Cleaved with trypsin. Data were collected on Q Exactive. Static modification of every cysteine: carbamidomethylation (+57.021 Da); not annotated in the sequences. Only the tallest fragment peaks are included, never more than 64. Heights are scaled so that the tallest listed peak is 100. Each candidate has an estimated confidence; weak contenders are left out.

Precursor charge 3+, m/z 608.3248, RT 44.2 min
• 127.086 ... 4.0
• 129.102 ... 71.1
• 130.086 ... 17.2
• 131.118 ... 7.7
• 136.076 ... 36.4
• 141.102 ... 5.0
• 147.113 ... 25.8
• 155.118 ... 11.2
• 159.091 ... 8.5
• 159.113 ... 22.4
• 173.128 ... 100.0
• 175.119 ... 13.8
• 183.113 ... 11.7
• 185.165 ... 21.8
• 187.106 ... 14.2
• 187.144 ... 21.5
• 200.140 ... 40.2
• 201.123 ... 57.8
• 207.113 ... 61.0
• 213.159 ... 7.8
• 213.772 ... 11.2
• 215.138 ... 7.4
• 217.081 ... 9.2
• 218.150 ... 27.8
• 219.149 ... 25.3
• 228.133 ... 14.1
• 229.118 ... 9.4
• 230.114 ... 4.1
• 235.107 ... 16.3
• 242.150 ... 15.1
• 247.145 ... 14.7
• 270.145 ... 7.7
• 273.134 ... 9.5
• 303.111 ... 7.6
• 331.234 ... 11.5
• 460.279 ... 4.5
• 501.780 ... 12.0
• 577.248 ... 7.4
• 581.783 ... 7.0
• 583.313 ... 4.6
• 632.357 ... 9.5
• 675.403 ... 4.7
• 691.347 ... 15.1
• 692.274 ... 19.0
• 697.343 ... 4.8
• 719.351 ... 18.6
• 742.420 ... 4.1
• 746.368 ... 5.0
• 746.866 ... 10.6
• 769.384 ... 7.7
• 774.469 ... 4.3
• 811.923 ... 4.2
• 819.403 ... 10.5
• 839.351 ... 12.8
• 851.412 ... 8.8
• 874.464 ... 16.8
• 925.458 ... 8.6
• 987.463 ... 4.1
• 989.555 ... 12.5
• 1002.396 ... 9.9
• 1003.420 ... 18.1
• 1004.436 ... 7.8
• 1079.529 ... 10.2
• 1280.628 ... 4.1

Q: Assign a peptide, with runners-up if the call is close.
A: {"SLIQTDYKNQTAELAK": 0.99}

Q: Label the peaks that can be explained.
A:
- 129.102: y1-H2O
- 130.086: y1-NH3
- 136.076: imm. Y
- 147.113: y1
- 173.128: a2
- 183.113: b2-H2O
- 200.140: y2-H2O
- 201.123: b2
- 218.150: y2
- 331.234: y3
- 460.279: y4
- 501.780: y9++
- 583.313: y10++
- 632.357: y6
- 691.347: y12++
- 746.368: y13-H2O++
- 746.866: b13++
- 811.923: y14++
- 874.464: y8

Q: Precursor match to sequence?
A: We calculate m/z 608.3230, so the error is +2.9 ppm.

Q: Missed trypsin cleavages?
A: missed=1; after K8.

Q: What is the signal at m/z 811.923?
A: The ion y14++ gives the peak at m/z 811.923; it corresponds to the last 14 residues (IQTDYKNQTAELAK), charge 2+.

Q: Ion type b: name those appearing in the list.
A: b2 and b13.